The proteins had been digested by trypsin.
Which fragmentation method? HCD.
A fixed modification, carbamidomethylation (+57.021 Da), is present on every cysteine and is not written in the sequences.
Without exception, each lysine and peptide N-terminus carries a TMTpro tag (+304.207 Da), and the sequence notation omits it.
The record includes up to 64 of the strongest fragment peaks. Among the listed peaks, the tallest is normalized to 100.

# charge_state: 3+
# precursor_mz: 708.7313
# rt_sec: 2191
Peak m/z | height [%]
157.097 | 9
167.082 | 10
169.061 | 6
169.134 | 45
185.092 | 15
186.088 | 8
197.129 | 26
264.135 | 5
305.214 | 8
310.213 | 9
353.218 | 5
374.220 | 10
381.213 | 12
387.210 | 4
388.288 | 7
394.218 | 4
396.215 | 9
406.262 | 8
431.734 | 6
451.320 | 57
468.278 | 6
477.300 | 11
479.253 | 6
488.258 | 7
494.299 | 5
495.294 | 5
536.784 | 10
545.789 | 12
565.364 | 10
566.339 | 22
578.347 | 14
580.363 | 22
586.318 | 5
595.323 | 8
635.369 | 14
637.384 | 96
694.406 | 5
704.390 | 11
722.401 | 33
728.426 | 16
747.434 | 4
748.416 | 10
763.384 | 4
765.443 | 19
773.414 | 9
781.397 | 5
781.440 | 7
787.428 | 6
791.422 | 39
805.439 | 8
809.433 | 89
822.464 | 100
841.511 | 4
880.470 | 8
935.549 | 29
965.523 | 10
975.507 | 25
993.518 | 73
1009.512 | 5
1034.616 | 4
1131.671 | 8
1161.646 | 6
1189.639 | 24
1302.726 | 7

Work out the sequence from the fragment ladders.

At charge 3+, a precursor m/z of 708.7313 gives a neutral mass of 2123.172 Da.

y series, reading in from the C-terminus, initial value water plus a proton (19.018):
y1 451.320: +432.302 = K(+304.21)
y2 580.363: +129.043 = E
y3 637.384: +57.021 = G
y4 765.443: +128.059 = Q
y5 822.464: +57.021 = G
y6 935.549: +113.085 = L/I
y7 1034.616: +99.067 = V
y8 1131.671: +97.055 = P
Beyond the last y ion, up to the whole peptide (MH+): 992.51 = unidentified residues

b ions, from the N-terminus, starting at a proton (1.007):
b1 406.262: +405.255 = T with the terminal +304.21
b2 477.300: +71.038 = A
b3 578.347: +101.047 = T
b4 635.369: +57.022 = G
b5 722.401: +87.032 = S
b6 809.433: +87.032 = S
b8 993.518: +184.085 = a gap (could be P + S, in either order)
b10 1189.639: +196.121 = a gap (could be P + V, in either order)
b11 1302.726: +113.087 = L/I

Reading, N- to C-terminus: TATGSS{184.085}PVLGQGEK (unresolved stretches are given as masses). L stands for leucine or isoleucine, which have the same mass.

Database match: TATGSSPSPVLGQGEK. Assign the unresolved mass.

The gap of 184.085 is PS, calculated 184.085.
Whole peptide: calculated 2123.172 Da, measured 2123.172.

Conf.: 0.99
What each peak is:
157.10 → int. SP-CO
167.08 → int. SP-H2O
169.13 → int. PV-CO
185.09 → int. SP
186.09 → int. GQ
197.13 → int. PV
305.21 → intact tag
310.21 → int. PVL
374.22 → y4-H2O++
381.21 → int. PSPV
406.26 → b1+
451.32 → y1+
468.28 → y6++
477.30 → b2+
494.30 → int. PSPVL
495.29 → int. PVLGQ
566.34 → y8++
578.35 → b3+
580.36 → y2+
635.37 → b4+
637.38 → y3+
694.41 → a5+
704.39 → b5-H2O+
722.40 → b5+
747.43 → y4-H2O+
748.42 → y4-NH3+
765.44 → y4+
781.44 → a6+
791.42 → b6-H2O+
805.44 → y5-NH3+
809.43 → b6+
822.46 → y5+
935.55 → y6+
965.52 → a8+
975.51 → b8-H2O+
993.52 → b8+
1034.62 → y7+
1131.67 → y8+
1161.65 → a10+
1189.64 → b10+
1302.73 → b11+